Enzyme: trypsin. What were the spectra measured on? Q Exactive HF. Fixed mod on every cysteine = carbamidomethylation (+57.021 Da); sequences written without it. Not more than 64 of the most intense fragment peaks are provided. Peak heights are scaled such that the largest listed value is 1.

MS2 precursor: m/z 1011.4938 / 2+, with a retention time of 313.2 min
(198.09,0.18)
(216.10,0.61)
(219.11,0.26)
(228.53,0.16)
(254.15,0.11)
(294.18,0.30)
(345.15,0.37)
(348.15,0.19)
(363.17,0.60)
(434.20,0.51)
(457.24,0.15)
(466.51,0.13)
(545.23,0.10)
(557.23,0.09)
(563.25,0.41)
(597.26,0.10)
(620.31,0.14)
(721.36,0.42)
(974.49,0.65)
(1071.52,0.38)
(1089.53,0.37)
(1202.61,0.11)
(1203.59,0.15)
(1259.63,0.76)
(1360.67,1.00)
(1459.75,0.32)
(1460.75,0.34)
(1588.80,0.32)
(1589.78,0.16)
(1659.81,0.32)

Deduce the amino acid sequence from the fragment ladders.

The neutral mass of the precursor (m/z 1011.4938, 2+) is 2020.973 Da.

Stepping through the y ions from the C-terminus, beginning from water plus a proton (19.018):
y2 294.18: +275.16 = a mass that would fit F + K
y3 457.24: +163.06 = Y
y4 620.31: +163.07 = Y
y5 721.36: +101.05 = T
y? 974.49: +253.13 = a gap, not read here
y? 1089.53: +115.04 = perhaps D
y? 1202.61: +113.08 = L/I
y? 1259.63: +57.02 = G
y? 1360.67: +101.04 = T
y? 1459.75: +99.08 = V
y? 1588.80: +129.05 = E
Taking the last y ion from MH+ leaves 433.18 = a gap, not read here

b ladder (N-terminus first), start = proton (1.007):
b2 216.10: +215.09 = a mass that would fit N + T, or Q + S
b3 363.17: +147.07 = F
b4 434.20: +71.03 = A
b5 563.25: +129.05 = E

That gives [gap 215.09]FAEVTGL[gap 115.04][gap 253.13]TYY[gap 275.16]; these steps do not settle the rest. Mass does not tell L from I, so L stands for either.

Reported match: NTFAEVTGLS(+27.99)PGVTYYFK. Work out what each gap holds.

Gap 215.09 -> NT (215.091)
Gap 115.04 -> S(+27.99) (115.027)
Gap 253.13 -> PGV (253.143)
Gap 275.16 -> FK (275.163)
The peptide's calculated mass is 2020.978 Da.

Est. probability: 90%
Identified fragments:
* 198.09 = b2-H2O
* 216.10 = b2
* 219.11 = internal FA
* 254.15 = internal PGV
* 294.18 = y2
* 345.15 = b3-H2O
* 348.15 = internal FAE
* 363.17 = b3
* 434.20 = b4
* 457.24 = y3
* 545.23 = b5-H2O
* 563.25 = b5
* 620.31 = y4
* 721.36 = y5
* 974.49 = y8
* 1071.52 = y9-H2O
* 1089.53 = y9
* 1202.61 = y10
* 1259.63 = y11
* 1360.67 = y12
* 1459.75 = y13
* 1460.75 = y13 isotope
* 1588.80 = y14
* 1659.81 = y15